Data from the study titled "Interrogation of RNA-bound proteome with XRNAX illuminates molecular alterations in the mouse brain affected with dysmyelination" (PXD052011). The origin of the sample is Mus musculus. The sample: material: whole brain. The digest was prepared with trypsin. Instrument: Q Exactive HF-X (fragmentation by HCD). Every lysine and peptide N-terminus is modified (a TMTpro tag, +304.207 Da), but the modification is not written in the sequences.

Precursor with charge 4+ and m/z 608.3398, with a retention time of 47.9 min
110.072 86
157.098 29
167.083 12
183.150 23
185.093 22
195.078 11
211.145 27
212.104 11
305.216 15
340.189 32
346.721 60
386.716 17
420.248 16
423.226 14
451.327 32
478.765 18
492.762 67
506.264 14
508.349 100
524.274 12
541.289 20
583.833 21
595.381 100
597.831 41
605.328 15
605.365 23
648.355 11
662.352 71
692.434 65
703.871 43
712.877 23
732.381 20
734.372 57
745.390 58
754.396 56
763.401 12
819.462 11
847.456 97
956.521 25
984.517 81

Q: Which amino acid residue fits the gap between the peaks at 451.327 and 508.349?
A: The two peaks differ by 57.022; this matches glycine (G), residue mass 57.021.

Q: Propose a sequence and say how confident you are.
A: DGQELHPLETTVNPSGK (0.99)

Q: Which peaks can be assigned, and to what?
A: 110.072 -> H immonium, 157.098 -> int. PS-28, 167.083 -> int. PS-18, 183.150 -> int. PL-28, 185.093 -> int. PS, 211.145 -> int. PL, 212.104 -> int. NP, 305.216 -> tag ion, 340.189 -> int. PLE, 346.721 -> y4^2, 420.248 -> b1, 451.327 -> y1, 492.762 -> b6^2, 508.349 -> y2, 541.289 -> b7^2, 595.381 -> y3, 597.831 -> b8^2, 605.328 -> b3, 662.352 -> b9^2, 692.434 -> y4, 703.871 -> b10-18^2, 712.877 -> b10^2, 734.372 -> b4, 754.396 -> b11-18^2, 763.401 -> b11^2, 819.462 -> a5, 847.456 -> b5, 956.521 -> a6, 984.517 -> b6

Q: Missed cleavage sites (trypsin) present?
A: No.

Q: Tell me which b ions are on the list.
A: b1, b3, b4, b5, b6, b7, b8, b9, b10 and b11.